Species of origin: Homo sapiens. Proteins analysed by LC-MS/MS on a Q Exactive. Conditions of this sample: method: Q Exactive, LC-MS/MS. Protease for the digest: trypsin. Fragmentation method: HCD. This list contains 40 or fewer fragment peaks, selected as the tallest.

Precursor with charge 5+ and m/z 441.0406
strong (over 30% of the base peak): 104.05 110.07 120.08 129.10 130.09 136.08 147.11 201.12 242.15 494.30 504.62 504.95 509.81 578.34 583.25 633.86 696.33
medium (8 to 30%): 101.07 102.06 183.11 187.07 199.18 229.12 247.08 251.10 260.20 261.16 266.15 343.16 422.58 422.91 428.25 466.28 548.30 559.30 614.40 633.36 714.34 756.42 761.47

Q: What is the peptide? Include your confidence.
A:
1. LKGEMMDLQHGSLFLRTPK: secure

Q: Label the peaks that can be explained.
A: 147.11 = y1; 614.40 = y5; 761.47 = y6; 509.81 = y9++; 578.34 = y10++; 466.28 = y12+++; 756.42 = y13++; 504.62 = y13+++; 548.30 = y14+++; 428.25 = b4; 559.30 = b5; 129.10 = y1-H2O; 130.09 = y1-NH3; 633.36 = y11-H2O++; 633.86 = y11-NH3++; 183.11 = int. SL-H2O; 187.07 = int. GE; 201.12 = int. SL; 229.12 = int. DL; 242.15 = int. LQ; 247.08 = int. MD; 261.16 = int. LF; 101.07 = imm(Q); 102.06 = imm(E); 104.05 = imm(M); 110.07 = imm(H); 120.08 = imm(F); 504.95 = y13+++ isotope

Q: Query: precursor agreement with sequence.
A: Theoretical m/z = 441.0372, thus error = +7.7 ppm.

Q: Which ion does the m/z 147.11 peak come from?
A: m/z 147.11 is identified as y1, representing the last residue (K), charge 1+.

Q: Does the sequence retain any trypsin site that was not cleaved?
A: Yes; the enzyme missed 2, after K2 and R16.